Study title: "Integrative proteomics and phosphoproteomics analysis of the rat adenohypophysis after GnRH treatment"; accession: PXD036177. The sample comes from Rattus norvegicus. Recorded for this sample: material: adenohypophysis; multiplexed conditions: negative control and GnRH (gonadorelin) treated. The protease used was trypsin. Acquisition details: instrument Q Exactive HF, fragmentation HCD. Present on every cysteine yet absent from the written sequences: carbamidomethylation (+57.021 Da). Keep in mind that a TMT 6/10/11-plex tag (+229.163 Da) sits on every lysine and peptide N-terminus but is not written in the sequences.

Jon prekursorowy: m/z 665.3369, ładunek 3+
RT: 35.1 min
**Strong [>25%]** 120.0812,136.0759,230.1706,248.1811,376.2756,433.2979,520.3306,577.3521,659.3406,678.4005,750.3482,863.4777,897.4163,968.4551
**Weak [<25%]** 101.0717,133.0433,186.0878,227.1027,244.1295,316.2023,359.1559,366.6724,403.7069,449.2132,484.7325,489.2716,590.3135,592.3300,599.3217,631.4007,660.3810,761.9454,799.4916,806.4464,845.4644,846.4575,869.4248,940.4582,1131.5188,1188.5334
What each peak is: 376.2756 is y1 +K, 433.2979 is y2 +G, 520.3306 is y3 +S, 577.3521 is y4 +G, 678.4005 is y5 +T, 863.4777 is y7 +GQ, 489.2716 is b3 +GMA, 590.3135 is b4 +T, 750.3482 is b5 +C, 897.4163 is b6 +F, 968.4551 is b7 +A, 1131.5188 is b8 +Y, 1188.5334 is b9 +G, 845.4644 is y7-H2O, 846.4575 is y7-NH3, 869.4248 is a6, 940.4582 is a7, 186.0878 is internal GQ, 101.0717 is imm. Q, 120.0812 is imm. F, 133.0433 is imm. C(cam), 136.0759 is imm. Y, 230.1706 is intact tag
Sequence: GMATCFAYGQTGSGK
ID confidence: confident
Mods: only the fixed ones
Elemental formula: C80[13C]8H138N20[15N]2O26S2
Explained intensity: 76%